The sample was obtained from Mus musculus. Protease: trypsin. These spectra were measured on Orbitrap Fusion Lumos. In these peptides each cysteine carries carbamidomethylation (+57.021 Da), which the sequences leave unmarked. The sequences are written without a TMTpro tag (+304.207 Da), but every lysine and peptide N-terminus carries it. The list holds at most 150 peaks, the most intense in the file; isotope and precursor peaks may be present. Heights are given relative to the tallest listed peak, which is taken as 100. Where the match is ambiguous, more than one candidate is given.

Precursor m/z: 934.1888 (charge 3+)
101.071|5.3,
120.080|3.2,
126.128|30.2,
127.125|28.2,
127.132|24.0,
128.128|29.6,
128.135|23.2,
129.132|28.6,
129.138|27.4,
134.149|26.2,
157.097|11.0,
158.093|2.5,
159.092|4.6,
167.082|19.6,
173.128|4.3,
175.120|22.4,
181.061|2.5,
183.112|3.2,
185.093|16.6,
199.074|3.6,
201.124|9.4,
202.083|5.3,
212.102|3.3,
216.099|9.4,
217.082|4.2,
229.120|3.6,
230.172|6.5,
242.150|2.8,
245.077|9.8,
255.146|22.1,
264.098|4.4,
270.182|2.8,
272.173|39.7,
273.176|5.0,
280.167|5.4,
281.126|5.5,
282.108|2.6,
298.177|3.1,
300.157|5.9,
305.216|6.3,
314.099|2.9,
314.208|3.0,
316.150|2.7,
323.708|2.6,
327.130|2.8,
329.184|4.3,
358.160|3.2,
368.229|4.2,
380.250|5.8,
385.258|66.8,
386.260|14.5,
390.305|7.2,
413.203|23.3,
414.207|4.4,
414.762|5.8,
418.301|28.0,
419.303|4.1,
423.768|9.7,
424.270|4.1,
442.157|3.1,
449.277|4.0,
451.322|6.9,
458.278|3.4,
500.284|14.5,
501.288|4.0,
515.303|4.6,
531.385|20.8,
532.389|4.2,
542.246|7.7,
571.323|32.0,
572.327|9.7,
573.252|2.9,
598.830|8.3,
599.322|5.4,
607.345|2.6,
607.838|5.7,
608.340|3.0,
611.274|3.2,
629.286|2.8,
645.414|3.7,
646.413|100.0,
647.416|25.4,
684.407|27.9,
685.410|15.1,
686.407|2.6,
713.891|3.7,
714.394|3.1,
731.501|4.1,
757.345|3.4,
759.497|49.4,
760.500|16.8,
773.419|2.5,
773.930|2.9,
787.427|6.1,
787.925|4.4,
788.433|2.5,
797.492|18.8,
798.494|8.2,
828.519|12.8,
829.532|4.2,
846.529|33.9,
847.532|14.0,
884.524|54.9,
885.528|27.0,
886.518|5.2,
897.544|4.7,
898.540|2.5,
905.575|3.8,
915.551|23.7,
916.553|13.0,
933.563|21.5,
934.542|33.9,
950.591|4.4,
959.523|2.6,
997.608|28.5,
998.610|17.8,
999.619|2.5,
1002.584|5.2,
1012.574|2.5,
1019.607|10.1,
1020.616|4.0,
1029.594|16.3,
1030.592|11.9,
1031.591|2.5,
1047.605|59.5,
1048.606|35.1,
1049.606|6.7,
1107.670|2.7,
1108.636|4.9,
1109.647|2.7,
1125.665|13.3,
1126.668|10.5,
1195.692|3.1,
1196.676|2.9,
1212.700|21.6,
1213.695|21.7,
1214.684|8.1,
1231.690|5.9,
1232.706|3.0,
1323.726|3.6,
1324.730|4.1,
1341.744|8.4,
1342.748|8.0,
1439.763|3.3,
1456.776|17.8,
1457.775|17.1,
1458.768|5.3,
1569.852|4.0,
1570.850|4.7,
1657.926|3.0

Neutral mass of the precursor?
With 1.00728 as the proton mass, (m/z − 1.00728) × 3 = 2799.545 Da.

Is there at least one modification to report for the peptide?
The answer is no.

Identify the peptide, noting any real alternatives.
LLDLSSNPSIDESQLSLIADLPR (confidence 0.99)

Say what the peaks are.
101.071 is Imm-Q, 126.128 is reporter ion, 127.125 is reporter ion, 127.132 is reporter ion, 128.128 is reporter ion, 128.135 is reporter ion, 129.132 is reporter ion, 129.138 is reporter ion, 134.149 is reporter ion, 157.097 is internal PS-CO, 158.093 is y1-NH3, 167.082 is internal PS-H2O, 173.128 is internal LS-CO, 175.120 is y1, 183.112 is internal LS-H2O, 185.093 is internal PS, 199.074 is internal ES-H2O, 201.124 is internal LS, 202.083 is internal SN, 212.102 is internal NP, 216.099 is internal SQ, 217.082 is internal ES, 229.120 is internal LD, 242.150 is internal QL, 245.077 is internal DE, 255.146 is y2-NH3, 272.173 is y2, 273.176 is y2 M+1, 280.167 is internal PSI-H2O, 298.177 is internal PSI, 300.157 is internal IAD, 305.216 is tag ion, 314.208 is internal LSL, 316.150 is internal DLS, 329.184 is internal SQL, 358.160 is internal IDE, 368.229 is y3-NH3, 385.258 is y3, 386.260 is y3 M+1, 390.305 is a1, 413.203 is internal PSID, 414.207 is internal PSID M+1, 418.301 is b1, 419.303 is b1 M+1, 500.284 is y4, 501.288 is y4 M+1, 531.385 is b2, 532.389 is b2 M+1, 542.246 is internal PSIDE, 571.323 is y5, 572.327 is y5 M+1, 646.413 is b3, 647.416 is b3 M+1, 684.407 is y6, 685.410 is y6 M+1, 686.407 is y6 M+2, 731.501 is a4, 759.497 is b4, 760.500 is b4 M+1, 797.492 is y7, 798.494 is y7 M+1, 828.519 is b5-H2O, 846.529 is b5, 847.532 is b5 M+1, 884.524 is y8, 885.528 is y8 M+1, 915.551 is b6-H2O, 916.553 is b6-H2O M+1, 997.608 is y9, 998.610 is y9 M+1, 999.619 is y9 M+2, 1019.607 is a7, 1020.616 is a7 M+1, 1029.594 is b7-H2O, 1030.592 is b7-H2O M+1, 1031.591 is b7-H2O M+2, 1047.605 is b7, 1048.606 is b7 M+1, 1049.606 is b7 M+2, 1108.636 is y10-NH3, 1109.647 is y10-NH3 M+1, 1125.665 is y10, 1126.668 is y10 M+1, 1212.700 is y11, 1213.695 is y11 M+1, 1231.690 is b9, 1323.726 is y12-H2O, 1324.730 is y12-H2O M+1, 1341.744 is y12, 1342.748 is y12 M+1, 1456.776 is y13, 1457.775 is y13 M+1, 1458.768 is y13 M+2, 1569.852 is y14, 1570.850 is y14 M+1